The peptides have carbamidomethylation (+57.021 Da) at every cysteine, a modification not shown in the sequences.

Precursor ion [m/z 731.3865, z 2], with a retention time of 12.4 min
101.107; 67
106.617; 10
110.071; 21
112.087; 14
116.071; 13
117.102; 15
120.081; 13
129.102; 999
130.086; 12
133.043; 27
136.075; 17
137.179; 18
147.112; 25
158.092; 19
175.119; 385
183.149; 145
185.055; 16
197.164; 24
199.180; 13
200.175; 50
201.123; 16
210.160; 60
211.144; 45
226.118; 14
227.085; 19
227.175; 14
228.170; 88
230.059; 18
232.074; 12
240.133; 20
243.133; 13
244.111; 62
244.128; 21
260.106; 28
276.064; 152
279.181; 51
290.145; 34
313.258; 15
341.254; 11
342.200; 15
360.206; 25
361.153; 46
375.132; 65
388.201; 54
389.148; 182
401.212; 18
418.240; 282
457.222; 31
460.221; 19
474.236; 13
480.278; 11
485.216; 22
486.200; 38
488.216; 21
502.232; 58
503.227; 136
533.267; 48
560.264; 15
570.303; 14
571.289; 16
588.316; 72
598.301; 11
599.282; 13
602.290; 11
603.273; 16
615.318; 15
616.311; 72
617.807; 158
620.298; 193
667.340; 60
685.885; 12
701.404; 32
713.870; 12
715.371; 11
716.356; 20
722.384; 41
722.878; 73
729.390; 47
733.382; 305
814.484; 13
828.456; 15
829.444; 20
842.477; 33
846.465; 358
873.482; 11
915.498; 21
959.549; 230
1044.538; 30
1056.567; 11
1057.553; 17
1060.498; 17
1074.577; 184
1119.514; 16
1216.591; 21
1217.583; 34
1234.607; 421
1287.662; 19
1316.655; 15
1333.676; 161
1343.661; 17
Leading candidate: KVCDIILSDKDR, probability 90%
Formula: C61H108N18O21S | Calculated mass: 1460.7657 Da | Precursor error: -5.0 ppm | Matched intensity: 72% | Backbone bonds with an ion: 11 of 11 | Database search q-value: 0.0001 | Protein: Aspartokinase (Cthe_1375, A3DF78) | Stretches of unproven order: none
What each peak is: 175.119 y1; 290.145 y2; 418.240 y3; 533.267 y4; 620.298 y5; 733.382 y6; 846.465 y7; 959.549 y8; 480.278 y8^2; 1074.577 y9; 1234.607 y10; 617.807 y10^2; 1333.676 y11; 667.340 y11^2; 228.170 b2; 388.201 b3; 503.227 b4; 616.311 b5; 729.390 b6; 842.477 b7; 1044.538 b9; 1287.662 b11; 158.092 y1-NH3; 401.212 y3-NH3; 602.290 y5-H2O; 603.273 y5-NH3; 715.371 y6-H2O; 716.356 y6-NH3; 828.456 y7-H2O; 829.444 y7-NH3; 1056.567 y9-H2O; 1057.553 y9-NH3; 1216.591 y10-H2O; 1217.583 y10-NH3; 1316.655 y11-NH3; 210.160 b2-H2O; 211.144 b2-NH3; 485.216 b4-H2O; 486.200 b4-NH3; 598.301 b5-H2O; 599.282 b5-NH3; 101.107 a1; 200.175 a2; 360.206 a3; 588.316 a5; 701.404 a6; 814.484 a7; 722.384 parent-H2O^2; 722.878 parent-NH3^2; 199.180 II-CO internal; 201.123 LS internal; 227.175 II internal; 244.128 DK internal; 260.106 VC internal; 276.064 CD internal; 342.200 DII internal; 375.132 VCD internal; 389.148 CDI internal; 488.216 VCDI internal; 502.232 CDII internal; 112.087 Imm-R-NH3; 133.043 Imm-C(cam)

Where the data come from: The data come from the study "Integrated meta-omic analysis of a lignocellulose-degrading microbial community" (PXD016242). The sample: organism: SEM1b microbial consortium (Ruminiclostridium thermocellum, Coprothermobacter proteolyticus, Methanothermobacter thermautotrophicus and others); material: cells from culture; medium: spruce cellulose medium; time: 18 h. The protein sample was treated with trypsin for digestion. MS instrument: Q Exactive | fragmentation: HCD.